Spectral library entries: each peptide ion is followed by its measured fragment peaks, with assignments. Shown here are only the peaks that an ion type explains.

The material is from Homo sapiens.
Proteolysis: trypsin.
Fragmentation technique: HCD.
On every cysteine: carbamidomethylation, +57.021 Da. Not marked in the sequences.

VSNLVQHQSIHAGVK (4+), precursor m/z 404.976
101.072 33 immonium Q
110.072 86 immonium H
129.103 32 y1-18
130.086 30 y1-17
147.113 48 y1
159.113 36 a2
187.108 23 b2
228.134 24 internal AGV
266.125 23 internal HAG
315.166 23 internal SNL
374.239 25 y4
488.770 78 y9^2
511.298 32 y5
543.794 73 y10-18^2
544.289 81 y10-17^2
552.801 33 y10^2
602.333 100 y11^2
624.383 56 y6
658.876 78 y12^2
711.420 46 y7
839.475 28 y8
976.538 30 y9
Conf.: almost certain

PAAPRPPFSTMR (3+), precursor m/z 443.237
112.088 1 immonium R-17
120.082 3 immonium F
141.103 17 a2
169.098 17 b2
175.120 8 y1
212.140 2 a3
240.135 4 b3
254.163 5 internal PR
289.134 1 y2-17
325.199 2 internal APR
396.238 3 internal AAPR
418.211 5 y7^2
494.240 3 y4
496.259 1 y8^2
536.278 5 y9-17^2
544.790 30 y9^2
571.800 2 y10-17^2
580.308 58 y10^2
615.827 100 y11^2
641.309 2 y5
738.361 3 y6
835.416 19 y7
1071.538 1 y9-17
Conf.: almost certain

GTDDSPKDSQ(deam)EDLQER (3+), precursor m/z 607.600
101.071 11 immonium Q
102.055 41 immonium E
131.082 42 a2
141.066 22 b2-18
159.076 49 b2
175.119 21 y1
189.087 17 internal TD-28
199.071 13 internal TD-18
217.082 49 internal TD
226.154 20 internal PK
241.082 16 internal Q(deam)E-18
245.077 26 internal ED
256.093 25 b3-18
259.092 14 internal Q(deam)E
304.161 23 y2
432.220 48 y3
545.305 45 y4
557.261 11 internal PKDSQ(deam)
601.593 12 prec-18^3
660.331 65 y5
664.310 14 y11-18^2
673.315 64 y11^2
716.831 40 y12^2
765.336 14 y13-18^2
774.344 36 y13^2
789.375 44 y6
822.848 24 y14-18^2
831.858 100 y14^2
1005.446 14 y8
1032.417 17 b10
1120.476 21 y9
Conf.: almost certain

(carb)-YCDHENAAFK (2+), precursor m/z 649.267
120.081 53 immonium F
129.102 86 y1-18
130.086 68 y1-17
133.043 21 immonium C(cam)
136.076 72 immonium Y
147.113 100 y1
179.082 61 a1
207.077 17 b1
276.171 18 y2-18
294.181 92 y2
365.218 18 y3
408.704 24 y7^2
436.255 15 y4
452.189 13 internal HENA
546.233 32 y9^2
550.299 19 y5
619.192 12 b4
679.341 22 y6
748.234 16 b5
816.400 29 y7
845.253 17 b6-17
862.274 29 b6
916.288 31 b7-17
931.427 27 y8
933.312 38 b7
987.325 18 b8-17
1004.356 21 b8
1091.461 11 y9
Conf.: almost certain

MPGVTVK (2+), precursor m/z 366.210
104.053 100 immonium M
127.087 3 internal PG-28
129.102 26 y1-18
130.086 21 y1-17
147.113 25 y1
155.082 13 internal PG
173.129 13 internal VT-28
183.113 4 internal VT-18
201.106 4 a2
201.123 6 internal VT
240.134 5 internal GVT-18
246.181 8 y2
254.150 16 internal PGV
258.145 6 internal GVT
300.689 76 y6^2
347.229 15 y3
355.198 14 internal PGVT
446.298 4 y4
454.266 11 internal PGVTV
503.319 32 y5
582.360 5 y6-18
600.372 77 y6
Conf.: almost certain